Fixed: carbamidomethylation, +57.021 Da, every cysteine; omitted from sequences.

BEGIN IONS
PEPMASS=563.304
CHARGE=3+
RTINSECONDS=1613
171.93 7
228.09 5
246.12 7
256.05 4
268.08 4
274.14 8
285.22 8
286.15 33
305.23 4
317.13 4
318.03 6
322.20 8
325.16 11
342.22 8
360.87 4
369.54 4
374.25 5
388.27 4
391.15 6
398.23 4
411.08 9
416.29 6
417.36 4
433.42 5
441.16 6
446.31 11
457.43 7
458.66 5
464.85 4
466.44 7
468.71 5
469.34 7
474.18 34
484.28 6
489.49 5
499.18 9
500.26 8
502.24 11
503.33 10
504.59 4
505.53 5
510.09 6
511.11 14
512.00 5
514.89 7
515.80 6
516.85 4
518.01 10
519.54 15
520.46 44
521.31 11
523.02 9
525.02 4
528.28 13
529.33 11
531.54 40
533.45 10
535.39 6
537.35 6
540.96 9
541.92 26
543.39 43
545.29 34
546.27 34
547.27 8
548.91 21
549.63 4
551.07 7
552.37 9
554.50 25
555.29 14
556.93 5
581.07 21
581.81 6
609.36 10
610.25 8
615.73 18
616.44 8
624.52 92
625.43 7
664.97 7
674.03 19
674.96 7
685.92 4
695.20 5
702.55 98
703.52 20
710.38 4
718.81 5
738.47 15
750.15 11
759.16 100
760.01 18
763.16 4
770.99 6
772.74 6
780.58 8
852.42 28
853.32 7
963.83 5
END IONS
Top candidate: (+43.01)-QIGVSVSHVPHSNRK
Conf.: strong
Molecular formula: C71H118N26O22; Intensity explained: 37%; Neutral mass: 1686.890 Da; Residues whose order the peaks leave open: S7-V9, P10-K15
Labelled peaks: b2 or y2-H2O at 285.22, y2-NH3 at 286.15, b3-NH3 at 325.16, b3 at 342.22, b4 at 441.16, b5 at 528.28, y9 2+ at 531.54, y10 2+ at 581.07, b6-H2O at 609.36, y11 2+ at 624.52, y12 2+ at 674.03, y13 2+ at 702.55, y6 at 738.47, y14-H2O 2+ at 750.15, y14 2+ at 759.16

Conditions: The biological source of the sample is Bacillus subtilis subsp. subtilis str. 168. The sample: strain: 168 trp+; material: cells; extract: Lys-C digest; method: LTQ Orbitrap Elite, CID. Method used for fragmentation: CID. Fragment m/z values are accurate only to about 0.5.